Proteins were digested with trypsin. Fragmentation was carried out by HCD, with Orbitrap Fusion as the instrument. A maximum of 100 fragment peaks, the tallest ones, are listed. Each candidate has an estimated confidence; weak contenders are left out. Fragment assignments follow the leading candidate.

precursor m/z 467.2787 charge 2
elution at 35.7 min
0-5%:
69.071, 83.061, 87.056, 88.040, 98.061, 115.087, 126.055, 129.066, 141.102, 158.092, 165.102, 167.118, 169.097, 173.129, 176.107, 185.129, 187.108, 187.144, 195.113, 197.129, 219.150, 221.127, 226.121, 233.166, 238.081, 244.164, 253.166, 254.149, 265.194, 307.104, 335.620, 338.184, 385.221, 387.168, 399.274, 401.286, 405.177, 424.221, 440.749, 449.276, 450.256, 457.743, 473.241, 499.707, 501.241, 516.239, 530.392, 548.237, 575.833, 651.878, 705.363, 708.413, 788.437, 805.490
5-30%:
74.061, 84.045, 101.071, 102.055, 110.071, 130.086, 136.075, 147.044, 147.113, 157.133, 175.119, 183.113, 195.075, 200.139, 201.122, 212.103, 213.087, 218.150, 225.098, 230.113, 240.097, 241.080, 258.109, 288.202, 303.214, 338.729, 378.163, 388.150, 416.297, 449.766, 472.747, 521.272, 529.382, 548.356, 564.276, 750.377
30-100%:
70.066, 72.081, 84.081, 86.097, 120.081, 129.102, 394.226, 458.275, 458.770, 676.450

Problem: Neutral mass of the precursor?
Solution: In daltons, 932.543, from (m/z − 1.00728) × 2.

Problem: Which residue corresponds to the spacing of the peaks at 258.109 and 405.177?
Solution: Gap 147.068: phenylalanine (F), residue mass 147.068.

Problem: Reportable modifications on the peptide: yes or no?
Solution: The answer is no.

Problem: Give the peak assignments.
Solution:
147.113	y1
303.214	y2
416.297	y3
529.382	y4
265.194	y4^2
676.450	y5
338.729	y5^2
805.490	y6
258.109	b2
405.177	b3
394.226	b6^2
129.102	y1-H2O
130.086	y1-NH3
399.274	y3-NH3
240.097	b2-H2O
241.080	b2-NH3
387.168	b3-H2O
388.150	b3-NH3
385.221	b6-H2O^2
101.071	a1
230.113	a2
458.275	parent-H2O^2
458.770	parent-NH3^2
84.045	immonium E-H2O
84.081	immonium K-NH3
86.097	immonium L/I
102.055	immonium E
120.081	immonium F

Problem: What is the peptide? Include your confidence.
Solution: QEFLLRK
Reliability: 0.99

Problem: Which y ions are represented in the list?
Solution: y1, y2, y3, y4, y5 and y6.

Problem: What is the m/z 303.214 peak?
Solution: You are looking at y2 at m/z 303.214, which corresponds to the last 2 residues (RK), charge 1+.